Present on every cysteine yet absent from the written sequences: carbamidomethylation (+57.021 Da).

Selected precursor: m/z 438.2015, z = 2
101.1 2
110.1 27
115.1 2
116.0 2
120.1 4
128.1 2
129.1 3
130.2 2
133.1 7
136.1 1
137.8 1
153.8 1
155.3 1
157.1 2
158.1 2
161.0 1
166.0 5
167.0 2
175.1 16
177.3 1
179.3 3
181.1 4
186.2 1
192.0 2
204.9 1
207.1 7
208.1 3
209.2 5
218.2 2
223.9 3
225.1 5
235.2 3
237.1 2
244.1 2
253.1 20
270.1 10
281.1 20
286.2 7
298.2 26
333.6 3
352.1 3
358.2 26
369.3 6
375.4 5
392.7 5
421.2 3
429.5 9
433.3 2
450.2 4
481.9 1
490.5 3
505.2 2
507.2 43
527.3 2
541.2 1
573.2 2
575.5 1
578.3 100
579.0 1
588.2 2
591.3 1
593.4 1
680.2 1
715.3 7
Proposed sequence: CHAGFQR [99%]
Modifications: only the fixed ones; Elemental formula: C36H54N14O10S; Monoisotopic mass: 874.3868 Da; Error: +1.9 ppm; Share of listed intensity explained: 63%; Order not shown by the fragments: none
Annotated peaks:
101.1 2 (unassigned)
110.1 27 (imm. H)
115.1 2 (unassigned)
116.0 2 (unassigned)
120.1 4 (imm. F)
128.1 2 (unassigned)
129.1 3 (unassigned)
130.2 2 (unassigned)
133.1 7 (a1)
136.1 1 (unassigned)
137.8 1 (unassigned)
153.8 1 (unassigned)
155.3 1 (unassigned)
157.1 2 (unassigned)
158.1 2 (y1-NH3)
161.0 1 (unassigned)
166.0 5 (unassigned)
167.0 2 (unassigned)
175.1 16 (y1)
177.3 1 (unassigned)
179.3 3 (unassigned)
181.1 4 (unassigned)
186.2 1 (unassigned)
192.0 2 (unassigned)
204.9 1 (unassigned)
207.1 7 (unassigned)
208.1 3 (unassigned)
209.2 5 (unassigned)
218.2 2 (unassigned)
223.9 3 (unassigned)
225.1 5 (unassigned)
235.2 3 (unassigned)
237.1 2 (unassigned)
244.1 2 (unassigned)
253.1 20 (unassigned)
270.1 10 (a2)
281.1 20 (unassigned)
286.2 7 (y2-NH3)
298.2 26 (b2)
333.6 3 (unassigned)
352.1 3 (unassigned)
358.2 26 (y6²⁺)
369.3 6 (unassigned)
375.4 5 (unassigned)
392.7 5 (unassigned)
421.2 3 (unassigned)
429.5 9 (unassigned)
433.3 2 (unassigned)
450.2 4 (y3)
481.9 1 (unassigned)
490.5 3 (unassigned)
505.2 2 (unassigned)
507.2 43 (y4)
527.3 2 (unassigned)
541.2 1 (unassigned)
573.2 2 (b5)
575.5 1 (unassigned)
578.3 100 (y5)
579.0 1 (unassigned)
588.2 2 (unassigned)
591.3 1 (unassigned)
593.4 1 (unassigned)
680.2 1 (unassigned)
715.3 7 (y6)

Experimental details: The peptides result from digestion with trypsin. Instrument = Orbitrap Fusion Lumos. Fragments were measured at unit resolution, so match them within 0.5 m/z.